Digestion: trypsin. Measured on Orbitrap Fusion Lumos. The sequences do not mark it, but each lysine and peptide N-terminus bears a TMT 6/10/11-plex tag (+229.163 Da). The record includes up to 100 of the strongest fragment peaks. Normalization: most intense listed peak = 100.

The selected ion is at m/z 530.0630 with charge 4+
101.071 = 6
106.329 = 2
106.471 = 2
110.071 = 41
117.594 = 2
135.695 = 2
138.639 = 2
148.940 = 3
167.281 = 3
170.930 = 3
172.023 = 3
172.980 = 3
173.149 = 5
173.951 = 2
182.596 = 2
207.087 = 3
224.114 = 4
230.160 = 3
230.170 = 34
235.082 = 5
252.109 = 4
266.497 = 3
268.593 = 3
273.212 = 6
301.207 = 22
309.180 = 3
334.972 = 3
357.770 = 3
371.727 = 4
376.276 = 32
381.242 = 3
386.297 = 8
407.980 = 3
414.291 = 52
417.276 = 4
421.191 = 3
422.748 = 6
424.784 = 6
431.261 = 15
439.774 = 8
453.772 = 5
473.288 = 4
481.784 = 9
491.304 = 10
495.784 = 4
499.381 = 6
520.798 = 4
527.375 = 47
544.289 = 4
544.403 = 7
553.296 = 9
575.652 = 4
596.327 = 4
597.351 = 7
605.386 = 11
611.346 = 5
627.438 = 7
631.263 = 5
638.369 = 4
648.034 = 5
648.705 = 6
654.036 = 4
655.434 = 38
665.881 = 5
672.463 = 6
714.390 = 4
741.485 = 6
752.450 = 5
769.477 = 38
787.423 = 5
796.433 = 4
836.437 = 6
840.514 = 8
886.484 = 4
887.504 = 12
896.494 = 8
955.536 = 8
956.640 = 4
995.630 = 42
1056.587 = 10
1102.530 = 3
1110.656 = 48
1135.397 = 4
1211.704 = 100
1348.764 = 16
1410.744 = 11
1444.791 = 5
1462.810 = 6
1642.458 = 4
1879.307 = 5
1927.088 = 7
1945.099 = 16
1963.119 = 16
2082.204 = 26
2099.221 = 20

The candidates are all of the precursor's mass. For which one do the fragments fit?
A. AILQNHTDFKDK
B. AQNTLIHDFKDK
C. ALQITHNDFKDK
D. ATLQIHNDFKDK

Option A: AILQNHTDFKDK. Counting the matched b and y ions gives 14 for A, 6 for B, 9 for C and 6 for D.

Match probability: 99%
Ion assignments: Q immonium = 101.071; H immonium = 110.071; internal NH-28 = 224.114; whole tag = 230.170; internal NH = 252.109; a1 = 273.212; b1 = 301.207; y1 = 376.276; a2 = 386.297; b2 = 414.291; y3(2+) = 424.784; b6(2+) = 453.772; y2-18 = 473.288; y2 = 491.304; b7-17(2+) = 495.784; a3 = 499.381; b3 = 527.375; b8-17(2+) = 553.296; y6-18(2+) = 597.351; a4 = 627.438; b4 = 655.434; y7-18(2+) = 665.881; a5 = 741.485; b5-17 = 752.450; b5 = 769.477; y9-17(2+) = 787.423; y4 = 995.630; y5 = 1110.656; y6 = 1211.704; y7 = 1348.764; y8-18 = 1444.791; y8 = 1462.810